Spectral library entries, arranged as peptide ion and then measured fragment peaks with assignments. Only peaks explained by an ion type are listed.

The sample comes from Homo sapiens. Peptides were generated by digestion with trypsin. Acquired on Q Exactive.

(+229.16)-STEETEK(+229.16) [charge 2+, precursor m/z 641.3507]
230.170 (1.000) <intact tag>
289.207 (0.066) <a1>
317.201 (0.110) <b1>
376.275 (0.258) <y1>
390.255 (0.031) <a2>
418.249 (0.070) <b2>
505.316 (0.080) <y2>
519.296 (0.045) <a3>
547.292 (0.117) <b3>
606.365 (0.089) <y3>
632.347 (0.023) <prec-H2O++>
648.341 (0.058) <a4>
676.333 (0.143) <b4>
717.399 (0.021) <y4-H2O>
735.408 (0.055) <y4>
749.387 (0.038) <a5>
759.371 (0.025) <b5-H2O>
777.381 (0.101) <b5>
864.451 (0.031) <y5>
878.429 (0.042) <a6>
888.414 (0.033) <b6-H2O>
906.422 (0.097) <b6>
965.500 (0.054) <y6>
ID confidence: 0.85

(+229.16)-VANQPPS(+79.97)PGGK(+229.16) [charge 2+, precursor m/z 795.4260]
155.081 (0.045) <int(PG)>
230.170 (1.000) <intact tag>
301.243 (0.272) <a1>
328.700 (0.037) <y5-H3PO4++>
329.238 (0.364) <b1>
362.111 (0.027) <int(PPS(+79.97))>
372.280 (0.052) <a2>
376.275 (0.117) <y1>
400.275 (0.204) <b2>
433.297 (0.130) <y2>
486.324 (0.074) <a3>
490.318 (0.076) <y3>
514.318 (0.369) <b3>
587.370 (0.551) <y4>
614.381 (0.271) <a4>
625.351 (0.030) <b4-NH3>
642.376 (0.488) <b4>
656.391 (0.449) <y5-H3PO4>
739.428 (0.051) <b5>
746.432 (0.137) <prec-H3PO4++>
753.442 (0.090) <y6-H3PO4>
850.496 (0.160) <y7-H3PO4>
905.503 (0.063) <b7-H3PO4>
1163.639 (0.028) <y10-H3PO4>
ID confidence: 0.99

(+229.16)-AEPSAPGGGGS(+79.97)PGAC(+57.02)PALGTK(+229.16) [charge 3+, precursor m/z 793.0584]
133.043 (0.084) <C(cam) immonium>
141.102 (0.185) <int(AP-CO)>
155.081 (0.109) <int(PG)>
169.097 (0.266) <int(AP)>
226.118 (0.116) <int(APG)>
227.102 (0.061) <int(EP)>
230.170 (1.000) <intact tag>
273.211 (0.084) <a1>
301.207 (0.147) <b1>
329.127 (0.207) <int(AC(+57.02)P)>
376.275 (0.461) <y1>
386.149 (0.056) <int(PGAC(+57.02))>
402.254 (0.127) <a2>
430.249 (0.531) <b2>
477.323 (0.171) <y2>
516.334 (0.065) <y3-H2O>
527.302 (0.054) <b3>
534.344 (0.766) <y3>
586.336 (0.082) <a4>
596.323 (0.086) <b4-H2O>
614.333 (0.311) <b4>
647.427 (0.390) <y4>
657.375 (0.385) <a5>
667.361 (0.100) <b5-H2O>
685.370 (0.789) <b5>
718.465 (0.156) <y5>
815.516 (0.639) <y6>
839.439 (0.092) <b7>
896.464 (0.118) <b8>
953.486 (0.114) <b9>
975.546 (0.068) <y7>
1079.529 (0.148) <b11-H3PO4>
ID confidence: 0.99

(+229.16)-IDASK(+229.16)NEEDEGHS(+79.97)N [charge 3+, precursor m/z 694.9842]
110.071 (1.000) <H immonium>
167.092 (0.064) <int(GH-CO)>
195.087 (0.138) <int(GH)>
202.082 (0.090) <y2-H3PO4>
230.170 (0.472) <intact tag>
315.259 (0.084) <a1>
339.141 (0.192) <y3-H3PO4>
343.253 (0.070) <b1>
396.162 (0.055) <y4-H3PO4>
437.118 (0.028) <y3>
458.281 (0.251) <b2>
487.307 (0.071) <b5++>
525.203 (0.046) <y5-H3PO4>
529.318 (0.068) <b3>
544.329 (0.086) <b6++>
608.850 (0.085) <b7++>
616.350 (0.050) <b4>
662.326 (0.029) <prec-H3PO4+++>
673.370 (0.063) <b8++>
721.877 (0.047) <b9-H2O++>
730.884 (0.465) <b9++>
795.405 (0.135) <b10++>
814.906 (0.026) <b11-H2O++>
823.916 (0.171) <b11++>
ID confidence: 0.99

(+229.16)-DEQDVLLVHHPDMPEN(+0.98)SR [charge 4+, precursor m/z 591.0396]
110.071 (0.575) <H immonium>
158.092 (0.064) <y1-NH3>
175.118 (0.233) <y1>
185.091 (0.058) <int(PD-CO)>
213.086 (0.129) <int(PD)>
227.102 (0.071) <int(PE)>
230.169 (0.342) <intact tag>
235.118 (0.085) <int(HP)>
237.134 (0.089) <int(VH)>
247.129 (0.091) <int(HH-CO)>
262.150 (0.890) <y2>
275.124 (0.116) <int(HH)>
342.127 (0.053) <int(PEN(+0.98))>
345.196 (0.157) <b1>
350.217 (0.140) <int(LVH)>
374.192 (0.053) <int(VHH)>
377.177 (0.109) <y3>
446.243 (0.081) <a2>
474.238 (0.196) <b2>
602.296 (0.160) <b3>
603.268 (0.099) <y5>
700.297 (0.067) <b4-NH3>
717.323 (1.000) <b4>
734.311 (0.230) <y6>
816.390 (0.181) <b5>
929.473 (0.094) <b6>
946.390 (0.250) <y8>
1083.446 (0.049) <y9>
ID confidence: 0.99